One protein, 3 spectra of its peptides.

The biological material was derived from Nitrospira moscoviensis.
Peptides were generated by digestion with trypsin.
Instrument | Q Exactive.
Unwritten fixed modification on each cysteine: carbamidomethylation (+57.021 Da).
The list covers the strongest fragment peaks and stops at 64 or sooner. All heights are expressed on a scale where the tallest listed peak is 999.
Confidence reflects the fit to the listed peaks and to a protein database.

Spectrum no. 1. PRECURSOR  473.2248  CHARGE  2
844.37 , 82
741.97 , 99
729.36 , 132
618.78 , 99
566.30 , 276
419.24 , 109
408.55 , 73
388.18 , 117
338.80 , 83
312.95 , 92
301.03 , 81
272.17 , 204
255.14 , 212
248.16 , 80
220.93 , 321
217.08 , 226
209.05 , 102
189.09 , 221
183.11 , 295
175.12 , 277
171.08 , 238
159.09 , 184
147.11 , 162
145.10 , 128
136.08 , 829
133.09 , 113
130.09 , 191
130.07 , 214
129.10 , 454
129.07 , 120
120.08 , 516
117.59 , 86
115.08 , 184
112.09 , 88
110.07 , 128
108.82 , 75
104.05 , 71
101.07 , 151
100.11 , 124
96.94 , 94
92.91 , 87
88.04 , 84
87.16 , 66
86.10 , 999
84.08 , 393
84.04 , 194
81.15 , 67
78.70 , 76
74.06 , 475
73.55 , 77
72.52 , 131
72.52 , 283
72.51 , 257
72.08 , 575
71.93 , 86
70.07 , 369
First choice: TDYFFPR
Estimated probability: 0.99
Marked peaks:
mz,ion
136.08,Imm-Y
120.08,Imm-F
74.06,a1
70.07,Imm-P
175.12,y1
566.30,y4
217.08,b2
189.09,a2
255.14,y2-NH3
272.17,y2
729.36,y5
419.24,y3
112.09,Imm-R-NH3
88.04,Imm-D

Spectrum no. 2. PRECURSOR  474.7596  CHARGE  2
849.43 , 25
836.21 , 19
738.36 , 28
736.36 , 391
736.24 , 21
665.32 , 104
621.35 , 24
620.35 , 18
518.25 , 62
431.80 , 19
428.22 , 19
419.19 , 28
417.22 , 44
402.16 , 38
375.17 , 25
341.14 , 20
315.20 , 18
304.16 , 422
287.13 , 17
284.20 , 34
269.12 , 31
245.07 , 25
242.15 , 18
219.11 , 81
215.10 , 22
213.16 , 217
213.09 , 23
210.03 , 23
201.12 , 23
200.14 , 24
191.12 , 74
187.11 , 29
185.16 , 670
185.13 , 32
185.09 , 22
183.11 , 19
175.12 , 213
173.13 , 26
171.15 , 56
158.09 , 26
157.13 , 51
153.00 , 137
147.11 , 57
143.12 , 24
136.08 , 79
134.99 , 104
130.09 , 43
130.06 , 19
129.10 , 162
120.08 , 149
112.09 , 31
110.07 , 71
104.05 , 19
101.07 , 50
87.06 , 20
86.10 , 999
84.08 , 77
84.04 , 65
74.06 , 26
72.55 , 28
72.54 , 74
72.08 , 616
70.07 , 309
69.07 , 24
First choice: VIAFVDER
Estimated probability: 0.99
Marked peaks:
mz,ion
86.10,Imm-L/I
185.16,a2
72.08,Imm-V
304.16,y2
736.36,y6
213.16,b2
175.12,y1
120.08,Imm-F
665.32,y5
219.11,internal-AF
191.12,internal-AF-CO
84.04,Imm-E-H2O
518.25,y4
157.13,internal-IA-CO
402.16,y3-NH3
284.20,b3
185.13,internal-IA
112.09,Imm-R-NH3
187.11,internal-VD-CO
419.19,y3
158.09,y1-NH3
245.07,internal-DE
215.10,internal-VD
287.13,y2-NH3

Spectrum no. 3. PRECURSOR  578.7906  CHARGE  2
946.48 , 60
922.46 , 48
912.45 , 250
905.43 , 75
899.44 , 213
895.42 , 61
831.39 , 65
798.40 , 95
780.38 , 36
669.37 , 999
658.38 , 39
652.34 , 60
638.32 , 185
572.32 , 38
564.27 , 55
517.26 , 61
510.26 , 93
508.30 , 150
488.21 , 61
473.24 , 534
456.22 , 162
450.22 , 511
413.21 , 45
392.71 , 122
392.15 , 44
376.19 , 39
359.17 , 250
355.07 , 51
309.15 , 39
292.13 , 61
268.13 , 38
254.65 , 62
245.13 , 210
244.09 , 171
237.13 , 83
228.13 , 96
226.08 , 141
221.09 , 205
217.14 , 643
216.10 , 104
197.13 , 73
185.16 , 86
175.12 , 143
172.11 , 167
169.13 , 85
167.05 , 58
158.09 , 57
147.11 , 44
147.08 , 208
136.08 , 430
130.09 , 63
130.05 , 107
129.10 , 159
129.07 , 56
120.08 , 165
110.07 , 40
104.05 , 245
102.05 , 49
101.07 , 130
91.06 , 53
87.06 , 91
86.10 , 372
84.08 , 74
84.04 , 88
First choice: MLNEPVPGGSR
Estimated probability: 0.99
Marked peaks:
mz,ion
669.37,y7
217.14,a2
473.24,y5
86.10,Imm-L/I
359.17,b3
912.45,y9
104.05,Imm-M
245.13,b2
244.09,internal-NE
456.22,y5-NH3
175.12,y1
226.08,internal-NE-H2O
216.10,internal-NE-CO
228.13,internal-LN
798.40,y8
87.06,Imm-N
84.04,Imm-E-H2O
169.13,internal-PV-CO
237.13,y5++
197.13,internal-PV
488.21,b4
895.42,b9
652.34,y7-NH3
158.09,y1-NH3
102.05,Imm-E
376.19,y4
572.32,y6
780.38,y8-H2O

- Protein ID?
  Putative Quinol-cytochrome c reductase, cytochrome b subunit (NITMOv2_0735, A0A0K2G872).

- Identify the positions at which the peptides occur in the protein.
  VIAFVDER (20-27), MLNEPVPGGSR (37-47), TDYFFPR (242-248).

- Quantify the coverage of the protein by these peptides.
  7% coverage, from 26 of 373 residues.